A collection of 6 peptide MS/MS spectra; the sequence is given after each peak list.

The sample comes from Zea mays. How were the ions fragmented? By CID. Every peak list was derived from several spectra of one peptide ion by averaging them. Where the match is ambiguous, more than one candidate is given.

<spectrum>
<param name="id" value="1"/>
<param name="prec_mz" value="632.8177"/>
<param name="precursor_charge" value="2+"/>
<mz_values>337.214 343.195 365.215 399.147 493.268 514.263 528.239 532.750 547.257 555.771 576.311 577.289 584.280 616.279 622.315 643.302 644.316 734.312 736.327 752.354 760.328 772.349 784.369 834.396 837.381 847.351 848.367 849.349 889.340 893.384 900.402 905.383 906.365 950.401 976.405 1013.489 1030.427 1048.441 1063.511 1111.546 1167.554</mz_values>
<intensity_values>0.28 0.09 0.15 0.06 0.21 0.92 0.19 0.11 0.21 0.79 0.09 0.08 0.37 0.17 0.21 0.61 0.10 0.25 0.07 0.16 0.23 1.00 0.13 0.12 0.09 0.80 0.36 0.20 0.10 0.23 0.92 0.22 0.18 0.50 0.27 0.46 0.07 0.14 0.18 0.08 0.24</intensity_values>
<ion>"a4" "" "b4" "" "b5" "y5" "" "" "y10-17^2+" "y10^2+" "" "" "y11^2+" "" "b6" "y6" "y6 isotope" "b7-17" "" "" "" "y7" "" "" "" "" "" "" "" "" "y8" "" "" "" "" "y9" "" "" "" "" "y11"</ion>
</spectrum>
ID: PGPLQEEPGGQR
Confidence in the match: 0.99
PTMs: none
Explained intensity: 58%

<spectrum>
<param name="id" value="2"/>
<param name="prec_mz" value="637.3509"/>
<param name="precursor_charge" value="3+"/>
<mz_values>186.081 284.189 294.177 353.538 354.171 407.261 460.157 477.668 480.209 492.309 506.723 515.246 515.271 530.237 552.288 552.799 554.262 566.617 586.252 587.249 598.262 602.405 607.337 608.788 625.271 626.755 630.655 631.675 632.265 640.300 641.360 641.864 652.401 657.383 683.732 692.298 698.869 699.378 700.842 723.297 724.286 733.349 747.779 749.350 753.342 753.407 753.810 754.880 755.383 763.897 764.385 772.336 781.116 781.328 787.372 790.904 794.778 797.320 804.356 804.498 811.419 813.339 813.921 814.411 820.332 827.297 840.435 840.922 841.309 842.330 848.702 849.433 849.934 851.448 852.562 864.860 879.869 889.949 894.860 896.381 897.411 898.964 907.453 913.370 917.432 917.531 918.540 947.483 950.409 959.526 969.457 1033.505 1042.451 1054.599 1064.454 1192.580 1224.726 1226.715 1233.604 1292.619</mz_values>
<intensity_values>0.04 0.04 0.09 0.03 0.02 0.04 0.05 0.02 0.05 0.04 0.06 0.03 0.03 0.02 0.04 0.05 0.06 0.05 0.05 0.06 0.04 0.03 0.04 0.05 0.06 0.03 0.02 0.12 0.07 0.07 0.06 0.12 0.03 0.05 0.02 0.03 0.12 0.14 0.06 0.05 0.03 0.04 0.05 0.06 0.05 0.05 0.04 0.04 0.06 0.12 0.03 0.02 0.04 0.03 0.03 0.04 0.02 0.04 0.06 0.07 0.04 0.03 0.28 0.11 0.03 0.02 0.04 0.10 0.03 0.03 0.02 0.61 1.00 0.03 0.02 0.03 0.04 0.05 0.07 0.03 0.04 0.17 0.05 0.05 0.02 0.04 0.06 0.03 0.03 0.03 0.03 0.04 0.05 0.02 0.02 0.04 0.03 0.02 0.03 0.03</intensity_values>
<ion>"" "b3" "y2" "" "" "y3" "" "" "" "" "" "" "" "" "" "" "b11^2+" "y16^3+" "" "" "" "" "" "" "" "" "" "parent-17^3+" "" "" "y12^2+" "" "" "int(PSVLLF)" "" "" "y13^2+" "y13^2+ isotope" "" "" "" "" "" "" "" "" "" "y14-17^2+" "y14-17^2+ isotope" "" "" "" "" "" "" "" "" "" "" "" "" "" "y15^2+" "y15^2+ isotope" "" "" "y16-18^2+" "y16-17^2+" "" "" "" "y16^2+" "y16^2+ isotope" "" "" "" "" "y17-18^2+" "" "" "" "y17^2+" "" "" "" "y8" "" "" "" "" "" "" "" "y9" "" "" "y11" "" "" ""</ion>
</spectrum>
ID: LVATEN[Deamidated]GGLHNPSVLLFK
Confidence in the match: 0.98
PTMs: deamidation on N6
Explained intensity: 52%

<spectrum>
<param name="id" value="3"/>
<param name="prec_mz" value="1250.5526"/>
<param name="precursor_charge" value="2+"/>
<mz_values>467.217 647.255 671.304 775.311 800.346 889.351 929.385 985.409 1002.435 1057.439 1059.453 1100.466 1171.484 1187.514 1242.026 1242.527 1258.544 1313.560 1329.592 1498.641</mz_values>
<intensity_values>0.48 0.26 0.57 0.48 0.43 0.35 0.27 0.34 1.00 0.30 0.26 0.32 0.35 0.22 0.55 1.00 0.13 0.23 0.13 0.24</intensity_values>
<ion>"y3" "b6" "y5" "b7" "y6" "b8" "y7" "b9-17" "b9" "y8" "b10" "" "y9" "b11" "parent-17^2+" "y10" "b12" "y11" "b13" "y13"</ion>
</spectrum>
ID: MAVNC[Carbamidomethyl]AQNIGQAANQEEGFYER
Confidence in the match: 0.99
PTMs: carbamidomethylation on C5
Explained intensity: 96%

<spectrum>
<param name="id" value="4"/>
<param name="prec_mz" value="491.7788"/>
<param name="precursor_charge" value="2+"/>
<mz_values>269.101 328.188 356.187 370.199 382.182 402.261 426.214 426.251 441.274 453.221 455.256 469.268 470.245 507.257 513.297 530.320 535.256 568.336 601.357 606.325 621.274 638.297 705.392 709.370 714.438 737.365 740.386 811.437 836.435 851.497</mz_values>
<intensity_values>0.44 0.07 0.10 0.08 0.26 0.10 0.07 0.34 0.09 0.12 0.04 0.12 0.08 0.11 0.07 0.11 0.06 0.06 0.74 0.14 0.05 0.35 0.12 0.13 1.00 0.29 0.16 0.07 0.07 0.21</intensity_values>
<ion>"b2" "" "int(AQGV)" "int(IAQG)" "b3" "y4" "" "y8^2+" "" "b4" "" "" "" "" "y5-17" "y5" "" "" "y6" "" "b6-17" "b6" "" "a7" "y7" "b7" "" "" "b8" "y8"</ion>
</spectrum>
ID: MHIAQGVVK
Confidence in the match: 0.99
PTMs: none
Explained intensity: 79%

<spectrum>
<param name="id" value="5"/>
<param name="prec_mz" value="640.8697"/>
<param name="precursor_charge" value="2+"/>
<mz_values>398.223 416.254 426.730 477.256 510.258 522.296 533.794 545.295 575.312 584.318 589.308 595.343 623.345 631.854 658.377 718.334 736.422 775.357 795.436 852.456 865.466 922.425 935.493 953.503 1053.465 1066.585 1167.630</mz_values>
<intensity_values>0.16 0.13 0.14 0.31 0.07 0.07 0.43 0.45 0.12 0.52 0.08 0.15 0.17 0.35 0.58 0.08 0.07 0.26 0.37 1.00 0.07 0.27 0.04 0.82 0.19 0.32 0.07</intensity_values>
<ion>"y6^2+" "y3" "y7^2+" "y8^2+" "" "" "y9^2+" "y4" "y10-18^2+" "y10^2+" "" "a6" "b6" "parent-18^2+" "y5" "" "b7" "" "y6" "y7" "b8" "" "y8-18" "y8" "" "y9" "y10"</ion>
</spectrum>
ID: LTLTGHIEQIR
Confidence in the match: 0.99
PTMs: none
Explained intensity: 86%

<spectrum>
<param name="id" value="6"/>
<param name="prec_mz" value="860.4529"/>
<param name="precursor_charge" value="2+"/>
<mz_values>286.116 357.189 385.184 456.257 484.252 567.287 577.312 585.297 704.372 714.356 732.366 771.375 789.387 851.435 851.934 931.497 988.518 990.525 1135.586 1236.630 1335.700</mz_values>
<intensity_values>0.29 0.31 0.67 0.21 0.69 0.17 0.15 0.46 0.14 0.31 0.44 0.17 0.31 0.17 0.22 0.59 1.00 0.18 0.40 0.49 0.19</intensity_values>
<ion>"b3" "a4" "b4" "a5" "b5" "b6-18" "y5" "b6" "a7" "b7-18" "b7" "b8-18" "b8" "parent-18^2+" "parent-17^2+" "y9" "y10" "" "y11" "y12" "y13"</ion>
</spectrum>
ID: PGMVVTFGPSGLTTEVK
Confidence in the match: 0.90
PTMs: none
Explained intensity: 98%